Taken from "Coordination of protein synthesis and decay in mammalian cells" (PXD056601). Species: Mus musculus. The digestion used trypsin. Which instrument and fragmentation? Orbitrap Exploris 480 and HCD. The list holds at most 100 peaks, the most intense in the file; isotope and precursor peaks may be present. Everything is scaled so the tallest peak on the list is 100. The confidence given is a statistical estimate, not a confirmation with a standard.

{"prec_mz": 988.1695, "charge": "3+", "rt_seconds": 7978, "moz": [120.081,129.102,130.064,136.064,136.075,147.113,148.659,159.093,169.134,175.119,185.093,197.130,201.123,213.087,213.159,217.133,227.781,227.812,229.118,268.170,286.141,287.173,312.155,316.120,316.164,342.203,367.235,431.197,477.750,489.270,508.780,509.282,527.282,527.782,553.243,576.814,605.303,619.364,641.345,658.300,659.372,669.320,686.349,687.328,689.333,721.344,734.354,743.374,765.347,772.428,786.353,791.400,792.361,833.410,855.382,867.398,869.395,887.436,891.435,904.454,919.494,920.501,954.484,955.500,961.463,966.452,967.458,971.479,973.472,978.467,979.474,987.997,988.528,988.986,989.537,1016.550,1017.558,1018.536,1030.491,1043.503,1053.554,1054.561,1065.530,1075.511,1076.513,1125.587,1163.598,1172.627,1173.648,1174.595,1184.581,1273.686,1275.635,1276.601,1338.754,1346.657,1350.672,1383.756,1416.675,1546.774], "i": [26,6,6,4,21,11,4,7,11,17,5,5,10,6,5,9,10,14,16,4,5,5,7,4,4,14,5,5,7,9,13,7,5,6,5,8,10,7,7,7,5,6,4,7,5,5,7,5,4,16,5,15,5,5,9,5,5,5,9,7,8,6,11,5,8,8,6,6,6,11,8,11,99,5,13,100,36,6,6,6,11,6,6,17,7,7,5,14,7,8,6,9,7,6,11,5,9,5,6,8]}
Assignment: SPSQSSLPAVVVETFSATVNGAVEGSAGTGR
Certainty: good
Formula: C125H204N36O47
Calculated monoisotopic mass: 2961.4680 Da
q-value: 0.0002
Protein: Bridging integrator 1 (Bin1, A0A3Q4EBK4)
Position in protein: 301-331
Taxon: Mus musculus
Precursor neutral mass: 2961.487 Da
Ion assignments:
120.081,immonium F
175.119,y1
185.093,b2
286.141,internal VEG
316.164,y3-NH3
367.235,internal PAVV
605.303,y7
669.320,b7-H2O
687.328,b7
734.354,y8
833.410,y9
887.436,y10-NH3
904.454,y10
954.484,b10
961.463,y11
1053.554,b11
1054.561,b11 M+1
1075.511,y12
1076.513,y12 M+1
1174.595,y13
1275.635,y14
1346.657,y15
1416.675,y16-NH3